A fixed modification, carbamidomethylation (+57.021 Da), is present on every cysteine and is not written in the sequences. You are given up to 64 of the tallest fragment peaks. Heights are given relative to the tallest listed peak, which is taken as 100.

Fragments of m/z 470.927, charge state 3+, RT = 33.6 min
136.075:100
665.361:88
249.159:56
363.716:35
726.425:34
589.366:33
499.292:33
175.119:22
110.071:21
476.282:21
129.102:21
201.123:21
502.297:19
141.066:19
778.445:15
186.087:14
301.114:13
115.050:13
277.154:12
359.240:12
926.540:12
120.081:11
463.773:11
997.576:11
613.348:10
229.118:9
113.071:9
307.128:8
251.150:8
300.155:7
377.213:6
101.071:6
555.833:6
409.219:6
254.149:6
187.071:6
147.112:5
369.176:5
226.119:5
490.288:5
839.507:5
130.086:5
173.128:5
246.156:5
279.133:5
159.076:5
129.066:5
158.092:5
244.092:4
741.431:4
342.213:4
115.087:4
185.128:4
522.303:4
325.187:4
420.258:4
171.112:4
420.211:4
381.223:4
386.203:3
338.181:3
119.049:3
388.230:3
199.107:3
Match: GGADIASIHLVTTR [almost certain, 99%]
Modifications: none; Chemical formula: C60H103N19O20; Calculated monoisotopic mass: 1409.7627 Da; Cleavages seen: 11 of 13; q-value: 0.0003; Residues the ladder does not order: none
Marked peaks:
m/z 110.071: imm. H
m/z 115.050: b2
m/z 158.092: a3
m/z 175.119: y1
m/z 186.087: b3
m/z 244.092: int(GAD)
m/z 300.155: int(ADI)
m/z 301.114: b4
m/z 338.181: int(SIH)
m/z 363.716: y6++
m/z 377.213: y3
m/z 409.219: int(ASIH)
m/z 420.258: y7++
m/z 463.773: y8++
m/z 476.282: y4
m/z 490.288: y9-H2O++
m/z 499.292: y9++
m/z 555.833: y10++
m/z 589.366: y5
m/z 613.348: y11++
m/z 726.425: y6
m/z 839.507: y7
m/z 926.540: y8
m/z 997.576: y9

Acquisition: The protease used was trypsin. MS instrument: Q Exactive HF-X.